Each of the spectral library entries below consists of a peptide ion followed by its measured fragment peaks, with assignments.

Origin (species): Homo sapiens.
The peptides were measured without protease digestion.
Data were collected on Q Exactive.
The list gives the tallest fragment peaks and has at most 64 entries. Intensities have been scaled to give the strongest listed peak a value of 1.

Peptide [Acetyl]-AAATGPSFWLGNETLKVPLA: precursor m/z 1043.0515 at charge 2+
101.071 = 0.028
110.072 = 0.075
120.081 = 0.147 [imm. F]
129.103 = 0.323
133.086 = 0.046
136.076 = 0.063
159.091 = 0.035 [imm. W]
183.149 = 0.303 [PL-CO internal]
185.092 = 0.182 [b2]
197.129 = 0.038 [VP internal]
203.139 = 0.088 [y2]
211.144 = 0.412 [PL internal]
226.118 = 0.036
228.134 = 0.045 [a3]
237.134 = 0.031
242.187 = 0.037 [LK internal]
256.129 = 0.237 [b3]
274.093 = 0.030
300.192 = 1.000 [y3]
339.165 = 0.101 [b4-H2O]
357.177 = 0.140 [b4]
396.188 = 0.250 [b5-H2O]
399.261 = 0.127 [y4]
414.200 = 0.055 [b5]
515.248 = 0.032
527.356 = 0.083 [y5]
580.274 = 0.050 [b7-H2O]
643.344 = 0.028
727.342 = 0.133 [b8-H2O]
742.408 = 0.154
745.349 = 0.032 [b8]
789.384 = 0.034
855.494 = 0.076
884.452 = 0.035 [b17-H2O²⁺]
913.423 = 0.029 [b9-H2O]
931.436 = 0.134 [b9]
942.495 = 0.046 [y18-NH3²⁺]
1015.503 = 0.033
1023.538 = 0.035
1034.507 = 0.030
1058.552 = 0.030
1097.584 = 0.035
1140.561 = 0.030
1154.658 = 0.033 [y11]
1171.583 = 0.032
1186.586 = 0.033
1202.607 = 0.031
1267.231 = 0.028
1273.633 = 0.054
1330.653 = 0.050
1340.740 = 0.059 [y12]
1344.615 = 0.051 [b13]
1372.732 = 0.160
1412.715 = 0.032
1427.677 = 0.045 [b14-H2O]
1429.738 = 0.098
1430.714 = 0.056
1492.247 = 0.028
1530.770 = 0.070
1671.899 = 0.034 [y15]
1672.881 = 0.060
1728.903 = 0.037 [y16]
1767.936 = 0.035 [b17-H2O]
1785.914 = 0.744 [b17]
Estimated probability: 0.99

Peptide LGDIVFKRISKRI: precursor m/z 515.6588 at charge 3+
129.102 = 0.051
133.043 = 0.031
136.075 = 0.016
143.118 = 0.021 [a2]
171.112 = 0.035 [b2]
185.164 = 0.016 [IV-CO internal]
186.123 = 0.013
201.123 = 0.013 [IS internal]
213.159 = 0.011 [IV internal]
280.096 = 0.021
286.139 = 0.061 [b3]
346.153 = 0.013
371.228 = 0.021
447.201 = 0.020
465.211 = 0.052
608.220 = 0.017
625.242 = 0.081
631.403 = 0.040
631.892 = 0.026
650.361 = 0.016
860.496 = 0.013
878.501 = 0.011
900.609 = 0.013 [y7]
922.621 = 0.019
934.591 = 0.015
1033.659 = 0.041
1035.710 = 0.032
1047.677 = 0.116 [y8]
1061.721 = 0.010
1103.649 = 0.037
1129.704 = 0.019
1134.776 = 0.018
1146.744 = 0.294 [y9]
1151.689 = 0.013
1160.790 = 0.010
1191.794 = 0.010
1200.706 = 0.022
1242.805 = 0.013 [y10-NH3]
1250.760 = 0.014
1259.828 = 0.214 [y10]
1297.761 = 0.010
1300.764 = 0.019
1318.793 = 0.155
1357.831 = 0.023 [y11-NH3]
1363.841 = 0.082
1374.855 = 0.332 [y11]
1382.847 = 0.014
1388.871 = 0.014
1414.852 = 0.065 [y12-NH3]
1416.859 = 0.012
1431.875 = 1.000 [y12]
1544.959 = 0.430 [prec]
Estimated probability: 0.99

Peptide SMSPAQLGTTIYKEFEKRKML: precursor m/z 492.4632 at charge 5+
101.071 = 0.095 [imm. Q]
110.071 = 0.033
120.081 = 0.064 [imm. F]
129.066 = 0.039
129.102 = 0.103
133.086 = 0.033
136.075 = 0.052 [imm. Y]
141.102 = 0.024 [PA-CO internal]
143.081 = 0.108
156.076 = 0.031
157.097 = 0.041 [SP-CO internal]
159.076 = 0.029 [GT internal]
169.097 = 0.032 [PA internal]
171.113 = 0.026 [LG internal]
185.092 = 0.060 [SP internal]
186.123 = 0.051
187.144 = 0.039
191.084 = 0.090 [a2]
197.129 = 0.055
219.079 = 0.071 [b2]
242.113 = 0.050
256.129 = 0.061 [SPA internal]
261.159 = 0.047
288.101 = 0.034 [b3-H2O]
297.155 = 0.061 [PAQ internal]
306.111 = 0.063 [b3]
373.153 = 0.040
375.168 = 0.148 [a4]
384.187 = 0.040 [SPAQ internal]
385.152 = 0.048 [b4-H2O]
403.163 = 0.070 [b4]
456.191 = 0.038 [b5-H2O]
474.201 = 0.092 [b5]
584.239 = 0.026
602.259 = 0.090 [b6]
619.680 = 0.035 [y15³⁺]
656.363 = 0.032
675.439 = 0.078 [y5]
804.472 = 0.025 [y6]
951.538 = 0.076 [y7]
953.493 = 0.030
1010.440 = 0.030
1024.531 = 0.055
1080.591 = 0.076 [y8]
1208.676 = 0.140 [y9]
1256.639 = 0.030
1353.726 = 0.053 [y10-H2O]
1371.730 = 0.527 [y10]
1484.827 = 0.272 [y11]
1567.856 = 0.070 [y12-H2O]
1585.872 = 0.558 [y12]
1612.847 = 0.025
1630.859 = 0.045
1668.920 = 0.068 [y13-H2O]
1686.928 = 0.236 [y13]
1707.924 = 0.142
1725.925 = 0.272 [y14-H2O]
1743.940 = 1.000 [y14]
1839.012 = 0.195 [y15-H2O]
1857.017 = 0.289 [y15]
1950.051 = 0.116
1968.062 = 0.522 [y16-NH3]
2153.171 = 0.068 [y18]
2240.209 = 0.059 [y19]
Estimated probability: 0.99